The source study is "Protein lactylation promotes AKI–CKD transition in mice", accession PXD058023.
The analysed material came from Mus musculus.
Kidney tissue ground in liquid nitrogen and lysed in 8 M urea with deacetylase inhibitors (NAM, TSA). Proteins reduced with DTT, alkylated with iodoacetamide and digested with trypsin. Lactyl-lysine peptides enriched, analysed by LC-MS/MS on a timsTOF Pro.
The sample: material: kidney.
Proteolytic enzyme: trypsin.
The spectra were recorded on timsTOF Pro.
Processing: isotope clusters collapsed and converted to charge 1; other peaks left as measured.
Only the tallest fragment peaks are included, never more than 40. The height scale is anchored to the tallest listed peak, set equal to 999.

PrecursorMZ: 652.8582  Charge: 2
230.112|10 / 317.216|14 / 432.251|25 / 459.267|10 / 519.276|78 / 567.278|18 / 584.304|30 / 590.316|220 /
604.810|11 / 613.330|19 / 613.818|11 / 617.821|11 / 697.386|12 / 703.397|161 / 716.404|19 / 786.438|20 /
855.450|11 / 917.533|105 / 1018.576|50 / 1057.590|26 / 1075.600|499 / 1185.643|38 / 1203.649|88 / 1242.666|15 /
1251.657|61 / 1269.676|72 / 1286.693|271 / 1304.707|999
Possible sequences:
#1 TQGTK(hib)IASDGLK, 0.90
Modified residues: hydroxyisobutyrylation on K5
Chemical formula: C55H97N15O21
Backbone bonds with an ion: 9 of 11
Measured neutral mass: 1303.702 Da
Ions assigned:
317.216  y3
432.251  y4
519.276  y5
590.316  y6
703.397  y7
917.533  y8
459.267  y8^2
1018.576  y9
1075.600  y10
1203.649  y11
230.112  b2
786.438  b7
1057.590  y10-H2O
1185.643  y11-H2O
584.304  b5-H2O
697.386  b6-H2O
855.450  b8-H2O
1304.707  parent